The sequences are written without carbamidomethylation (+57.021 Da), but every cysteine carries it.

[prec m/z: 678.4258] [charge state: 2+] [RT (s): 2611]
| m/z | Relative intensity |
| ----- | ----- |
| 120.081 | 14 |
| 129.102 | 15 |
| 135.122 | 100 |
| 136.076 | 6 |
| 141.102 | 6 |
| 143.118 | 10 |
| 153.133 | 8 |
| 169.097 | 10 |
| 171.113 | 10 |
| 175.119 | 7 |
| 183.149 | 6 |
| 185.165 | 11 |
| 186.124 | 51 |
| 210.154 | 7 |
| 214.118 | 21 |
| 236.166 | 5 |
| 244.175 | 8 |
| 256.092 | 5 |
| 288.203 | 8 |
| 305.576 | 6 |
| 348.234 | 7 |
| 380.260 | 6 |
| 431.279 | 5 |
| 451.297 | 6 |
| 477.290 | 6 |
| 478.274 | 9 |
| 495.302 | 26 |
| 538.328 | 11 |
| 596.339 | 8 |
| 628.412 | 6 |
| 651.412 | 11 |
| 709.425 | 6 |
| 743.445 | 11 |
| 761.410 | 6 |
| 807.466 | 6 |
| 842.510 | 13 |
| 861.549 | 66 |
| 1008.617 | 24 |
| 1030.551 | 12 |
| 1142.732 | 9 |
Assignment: NVK[+6.0201]FPILSANIK[+6.0201]
Est. probability: 99%
Modified residues: a heavy SILAC label on K3 and a heavy SILAC label on K12
Molecular formula: C51[13C]12H106N16O16
Error: -0.4 ppm
Cleavages seen: 8 of 11
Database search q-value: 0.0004
Measured neutral mass: 1354.837 Da
Order taken from the database: N1-V2, P5-I6, N10-I11
Marked peaks: 135.122 y1-H2O | 861.549 y8 | 186.124 a2 | 495.302 b4 | 1008.617 y9 | 214.118 b2 | 120.081 imm. F | 651.412 y6 | 538.328 y5 | 1142.732 y10 | 478.274 b4-NH3 | 596.339 internal-PILSAN | 153.133 y1 | 348.234 b3 | 477.290 b4-H2O | 451.297 y4 | 380.260 y3 | 431.279 y8 2+

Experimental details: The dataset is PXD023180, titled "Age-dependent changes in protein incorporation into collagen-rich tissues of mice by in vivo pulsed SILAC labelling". Species sampled: Mus musculus. Conditions of this sample: treatment: pulsed SILAC heavy lysine diet. The peptides result from digestion with trypsin. The data were collected using HCD fragmentation.